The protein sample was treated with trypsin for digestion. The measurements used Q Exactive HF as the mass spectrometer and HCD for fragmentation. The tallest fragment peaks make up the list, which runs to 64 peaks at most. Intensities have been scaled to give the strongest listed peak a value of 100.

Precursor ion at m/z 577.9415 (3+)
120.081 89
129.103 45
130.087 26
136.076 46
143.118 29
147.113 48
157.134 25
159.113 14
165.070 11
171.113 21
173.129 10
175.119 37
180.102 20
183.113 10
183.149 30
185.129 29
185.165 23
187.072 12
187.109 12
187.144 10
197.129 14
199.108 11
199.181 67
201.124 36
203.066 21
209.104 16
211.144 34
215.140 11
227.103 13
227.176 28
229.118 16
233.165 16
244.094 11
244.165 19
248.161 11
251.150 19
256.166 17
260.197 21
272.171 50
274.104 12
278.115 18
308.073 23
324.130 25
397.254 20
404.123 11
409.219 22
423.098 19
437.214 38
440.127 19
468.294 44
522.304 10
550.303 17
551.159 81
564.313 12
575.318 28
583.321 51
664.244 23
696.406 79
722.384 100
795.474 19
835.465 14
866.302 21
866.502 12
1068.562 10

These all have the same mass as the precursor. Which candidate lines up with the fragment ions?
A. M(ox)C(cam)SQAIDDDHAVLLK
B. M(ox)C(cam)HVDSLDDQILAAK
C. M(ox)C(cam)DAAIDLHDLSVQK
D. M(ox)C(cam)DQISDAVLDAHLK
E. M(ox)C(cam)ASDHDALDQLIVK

(D)
Matched b and y ions by option: 5 for A, 2 for B, 3 for C, 14 for D and 2 for E.

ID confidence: 99%
What each peak is: 147.113 [y1+]; 260.197 [y2+]; 397.254 [y3+]; 468.294 [y4+]; 583.321 [y5+]; 696.406 [y6+]; 795.474 [y7+]; 866.502 [y8+]; 1068.562 [y10+]; 308.073 [b2+]; 423.098 [b3+]; 551.159 [b4+]; 664.244 [b5+]; 866.302 [b7+]; 129.103 [y1-H2O+]; 130.087 [y1-NH3+]; 274.104 [int. SDA]; 324.130 [int. DAH]; 404.123 [int. C(cam)DQ]; 437.214 [int. LDAH]